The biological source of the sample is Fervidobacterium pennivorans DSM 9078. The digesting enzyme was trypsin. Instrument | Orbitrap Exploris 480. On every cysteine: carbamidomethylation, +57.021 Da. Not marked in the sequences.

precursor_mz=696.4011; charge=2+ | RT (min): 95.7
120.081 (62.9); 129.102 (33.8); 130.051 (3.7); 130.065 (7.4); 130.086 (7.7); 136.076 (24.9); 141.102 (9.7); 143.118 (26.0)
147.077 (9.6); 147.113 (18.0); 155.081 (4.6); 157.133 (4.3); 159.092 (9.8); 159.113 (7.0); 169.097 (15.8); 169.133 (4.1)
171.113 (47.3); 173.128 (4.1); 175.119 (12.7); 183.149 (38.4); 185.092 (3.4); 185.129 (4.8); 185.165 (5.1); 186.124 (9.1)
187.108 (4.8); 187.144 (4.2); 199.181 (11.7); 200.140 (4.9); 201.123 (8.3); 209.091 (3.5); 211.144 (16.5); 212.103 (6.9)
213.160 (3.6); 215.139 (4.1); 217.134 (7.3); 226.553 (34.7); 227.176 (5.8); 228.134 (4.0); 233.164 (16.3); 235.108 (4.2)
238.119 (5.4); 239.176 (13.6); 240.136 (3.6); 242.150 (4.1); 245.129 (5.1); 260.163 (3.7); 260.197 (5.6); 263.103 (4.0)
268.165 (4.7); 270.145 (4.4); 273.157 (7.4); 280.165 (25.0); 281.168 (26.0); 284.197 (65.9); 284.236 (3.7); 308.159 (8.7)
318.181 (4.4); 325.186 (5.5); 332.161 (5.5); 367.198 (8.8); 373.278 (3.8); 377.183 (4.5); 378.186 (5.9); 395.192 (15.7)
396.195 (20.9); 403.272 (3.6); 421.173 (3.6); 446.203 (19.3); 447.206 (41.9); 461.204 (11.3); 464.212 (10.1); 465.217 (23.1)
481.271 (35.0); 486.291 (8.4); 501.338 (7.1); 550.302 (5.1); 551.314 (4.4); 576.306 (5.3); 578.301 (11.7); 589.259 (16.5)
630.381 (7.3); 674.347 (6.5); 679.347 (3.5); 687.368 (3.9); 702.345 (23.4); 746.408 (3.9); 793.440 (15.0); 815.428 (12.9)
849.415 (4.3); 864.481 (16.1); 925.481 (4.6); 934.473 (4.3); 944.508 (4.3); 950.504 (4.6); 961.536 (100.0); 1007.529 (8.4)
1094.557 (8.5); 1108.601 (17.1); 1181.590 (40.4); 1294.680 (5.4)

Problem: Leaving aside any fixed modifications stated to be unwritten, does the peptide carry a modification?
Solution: None.

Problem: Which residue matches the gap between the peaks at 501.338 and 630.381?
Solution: Spacing 129.043 -> glutamate (E), residue mass 129.043.

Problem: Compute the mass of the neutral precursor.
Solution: 1390.788 Da = 2 × (m/z − 1.00728).

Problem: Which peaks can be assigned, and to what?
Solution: y8 (961.54), b3 (284.20), Imm-F (120.08), b2 (171.11), y8^2+ (481.27), y1-18 (129.10), a2 (143.12), Imm-Y (136.08), internal PAYEQL (702.35), y1 (147.11), y9 (1108.60), internal PAYEQ (589.26), y7 (864.48), y6 (793.44), internal PAYE (461.20), y1-17 (130.09), y5 (630.38), y4 (501.34), y2 (260.20), internal PAY (332.16), y8-17 (944.51), y3 (373.28), internal YEQ (421.17)

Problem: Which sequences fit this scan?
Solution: GLLFPAYEQLLK (secure, 99%)

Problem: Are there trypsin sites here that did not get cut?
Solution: No, none.

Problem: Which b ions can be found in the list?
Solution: b2 and b3.

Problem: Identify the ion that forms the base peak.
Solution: m/z 961.536 corresponds to y8, i.e. the last 8 residues (PAYEQLLK), charge 1+.